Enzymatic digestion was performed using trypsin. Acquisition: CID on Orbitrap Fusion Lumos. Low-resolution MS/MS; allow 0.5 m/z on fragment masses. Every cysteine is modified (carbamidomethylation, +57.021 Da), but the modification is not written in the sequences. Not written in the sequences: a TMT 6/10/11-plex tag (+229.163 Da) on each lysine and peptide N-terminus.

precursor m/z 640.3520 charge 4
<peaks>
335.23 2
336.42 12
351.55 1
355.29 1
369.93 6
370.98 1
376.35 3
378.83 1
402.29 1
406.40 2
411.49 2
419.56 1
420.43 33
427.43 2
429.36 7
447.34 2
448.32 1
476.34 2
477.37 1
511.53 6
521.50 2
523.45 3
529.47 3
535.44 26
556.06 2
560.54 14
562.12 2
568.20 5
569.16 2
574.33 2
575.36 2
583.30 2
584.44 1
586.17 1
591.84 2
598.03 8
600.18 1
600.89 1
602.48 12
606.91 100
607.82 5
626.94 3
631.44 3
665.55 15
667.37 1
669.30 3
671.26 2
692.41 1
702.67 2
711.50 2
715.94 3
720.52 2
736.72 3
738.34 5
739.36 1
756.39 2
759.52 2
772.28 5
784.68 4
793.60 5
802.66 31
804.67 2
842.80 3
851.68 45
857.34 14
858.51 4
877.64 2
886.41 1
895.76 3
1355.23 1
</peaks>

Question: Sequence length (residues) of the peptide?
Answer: 21 amino acid residues.

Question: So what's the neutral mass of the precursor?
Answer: That works out to 2557.379 Da: (m/z − 1.00728) × 4.

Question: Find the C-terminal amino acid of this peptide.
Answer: K, lysine.

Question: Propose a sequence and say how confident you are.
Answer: TAPVASTPSSTPIPALS[Phospho]PPTK, 99%

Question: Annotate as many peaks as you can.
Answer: 336.42 = y4++, 376.35 = y1+, 476.34 = y6++, 560.54 = y8++, 574.33 = y3+, 598.03 = b4+, 665.55 = y10++, 669.30 = b5+, 715.94 = y11++, 720.52 = b13++, 738.34 = b6-H2O+, 739.36 = b6-H2O+ isotope, 759.52 = y12++, 802.66 = y13++ or y14-H3PO4++, 851.68 = y14++, 857.34 = b7+, 858.51 = b7+ isotope